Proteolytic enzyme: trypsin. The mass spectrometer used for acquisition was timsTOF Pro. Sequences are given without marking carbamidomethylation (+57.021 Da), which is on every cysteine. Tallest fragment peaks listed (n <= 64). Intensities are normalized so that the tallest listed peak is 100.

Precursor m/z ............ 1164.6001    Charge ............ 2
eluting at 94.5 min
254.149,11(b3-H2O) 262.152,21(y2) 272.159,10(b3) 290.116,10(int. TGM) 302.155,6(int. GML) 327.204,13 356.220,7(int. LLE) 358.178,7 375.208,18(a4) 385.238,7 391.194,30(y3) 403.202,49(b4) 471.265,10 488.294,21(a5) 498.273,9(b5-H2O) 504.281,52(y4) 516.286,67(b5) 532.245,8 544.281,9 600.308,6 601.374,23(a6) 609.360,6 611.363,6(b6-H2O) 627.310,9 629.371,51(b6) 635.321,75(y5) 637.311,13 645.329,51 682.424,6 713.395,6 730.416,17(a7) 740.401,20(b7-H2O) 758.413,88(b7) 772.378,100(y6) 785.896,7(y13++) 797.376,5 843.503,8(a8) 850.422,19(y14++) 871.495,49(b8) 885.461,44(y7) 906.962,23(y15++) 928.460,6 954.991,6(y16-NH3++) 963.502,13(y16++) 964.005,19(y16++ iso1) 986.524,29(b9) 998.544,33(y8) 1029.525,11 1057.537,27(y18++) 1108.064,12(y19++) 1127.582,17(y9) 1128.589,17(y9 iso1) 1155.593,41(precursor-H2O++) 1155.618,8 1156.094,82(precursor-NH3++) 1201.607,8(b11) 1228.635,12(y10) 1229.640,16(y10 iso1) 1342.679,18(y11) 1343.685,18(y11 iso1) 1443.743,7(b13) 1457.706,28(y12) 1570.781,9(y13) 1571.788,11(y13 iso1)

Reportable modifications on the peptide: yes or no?
No reportable modification.

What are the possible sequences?
ITGMLLEIDNTELLHMLESR
How sure: firm

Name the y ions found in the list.
y2, y3, y4, y5, y6, y7, y8, y9, y10, y11, y12, y13, y14, y15, y16, y18 and y19.

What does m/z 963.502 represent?
The peak at m/z 963.502 is the ion y16++, which here means the last 16 residues (LLEIDNTELLHMLESR), charge 2+.